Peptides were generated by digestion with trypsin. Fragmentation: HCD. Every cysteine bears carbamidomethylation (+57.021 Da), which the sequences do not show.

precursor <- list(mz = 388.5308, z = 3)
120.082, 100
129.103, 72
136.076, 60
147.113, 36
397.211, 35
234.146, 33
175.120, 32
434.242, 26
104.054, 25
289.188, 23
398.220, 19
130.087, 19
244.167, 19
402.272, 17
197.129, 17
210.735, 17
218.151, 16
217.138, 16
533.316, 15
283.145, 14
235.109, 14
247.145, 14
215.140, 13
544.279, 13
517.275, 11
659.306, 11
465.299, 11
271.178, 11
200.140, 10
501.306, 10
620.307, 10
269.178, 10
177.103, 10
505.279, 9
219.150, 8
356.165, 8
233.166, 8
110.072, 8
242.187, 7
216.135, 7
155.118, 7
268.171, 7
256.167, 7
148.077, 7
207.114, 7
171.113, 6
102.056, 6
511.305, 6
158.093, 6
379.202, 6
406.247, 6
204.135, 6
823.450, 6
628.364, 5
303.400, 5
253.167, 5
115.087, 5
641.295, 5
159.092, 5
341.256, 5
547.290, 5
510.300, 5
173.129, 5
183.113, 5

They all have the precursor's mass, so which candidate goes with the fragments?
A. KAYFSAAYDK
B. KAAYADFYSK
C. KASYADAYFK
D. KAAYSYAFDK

The peptide is KAAYADFYSK (B). b and y ions matched: 2 for A, 10 for B, 2 for C and 4 for D.

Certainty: 99%
Assigned peaks: imm F 120.082, y1-H2O 129.103, y1-NH3 130.087, imm Y 136.076, y1 147.113, b2-NH3 183.113, b2 200.140, internal-AY-CO 207.114, y2-H2O 216.135, y2 234.146, internal-AY 235.109, b3-H2O 253.167, b3 271.178, y3-H2O 379.202, y3 397.211, a4 406.247, b4 434.242, b5 505.279, y4 544.279, b6 620.307, y5-H2O 641.295, y5 659.306